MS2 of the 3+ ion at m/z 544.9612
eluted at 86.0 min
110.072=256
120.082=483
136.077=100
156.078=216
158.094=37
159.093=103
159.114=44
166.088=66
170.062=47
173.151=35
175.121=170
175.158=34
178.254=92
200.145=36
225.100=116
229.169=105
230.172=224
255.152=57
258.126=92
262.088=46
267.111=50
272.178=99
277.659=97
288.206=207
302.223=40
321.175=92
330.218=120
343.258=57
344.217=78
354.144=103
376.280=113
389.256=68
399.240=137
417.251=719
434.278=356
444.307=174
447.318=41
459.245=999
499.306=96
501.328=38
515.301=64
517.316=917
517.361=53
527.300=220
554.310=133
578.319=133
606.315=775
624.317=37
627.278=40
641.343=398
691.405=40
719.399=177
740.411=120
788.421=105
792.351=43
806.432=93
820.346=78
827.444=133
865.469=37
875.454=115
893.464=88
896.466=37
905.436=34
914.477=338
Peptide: (tmt)-NDFISSVSHELR [99%]
Modifications: a TMT 6/10/11-plex tag on the N-terminus
Chemical formula: C68[13C]4H114N19[15N]O23
Monoisotopic mass: 1631.8470 Da
Error: +9.0 ppm
Intensity explained: 64%
Protein: histidine kinase (Dhaf_2194, B8FSL7)
Fragment matches: imm(H) at 110.072, imm(F) at 120.082, y1-NH3 at 158.094, y1 at 175.121, int. SH at 225.100, intact tag at 230.172, int. HE at 267.111, y4 2+ at 277.659, y2 at 288.206, y5 2+ at 321.175, b1 at 344.217, int. SHE at 354.144, y3-H2O at 399.240, y3 at 417.251, b2 at 459.245, y4 at 554.310, a3 at 578.319, b3 at 606.315, y5-NH3 at 624.317, y5 at 641.343, a4 at 691.405, b4 at 719.399, y6 at 740.411, b5-H2O at 788.421, b5 at 806.432, y7 at 827.444, a6 at 865.469, b6-H2O at 875.454, b6 at 893.464, y8-H2O at 896.466, y8 at 914.477

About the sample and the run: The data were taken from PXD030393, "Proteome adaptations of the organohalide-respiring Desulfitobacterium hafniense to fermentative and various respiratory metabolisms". The sample material stems from Desulfitobacterium hafniense DCB-2. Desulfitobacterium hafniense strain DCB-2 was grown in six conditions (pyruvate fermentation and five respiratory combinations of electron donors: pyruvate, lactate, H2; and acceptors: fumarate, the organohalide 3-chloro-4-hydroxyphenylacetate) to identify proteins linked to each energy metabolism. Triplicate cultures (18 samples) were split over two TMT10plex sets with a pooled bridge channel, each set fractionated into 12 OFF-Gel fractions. Conditions of this sample: strain: DCB-2; material: cells; extract: OFF-Gel peptide fraction; fraction: 05. Digest: trypsin. Mass spectrometer Orbitrap Fusion Lumos, fragmentation HCD.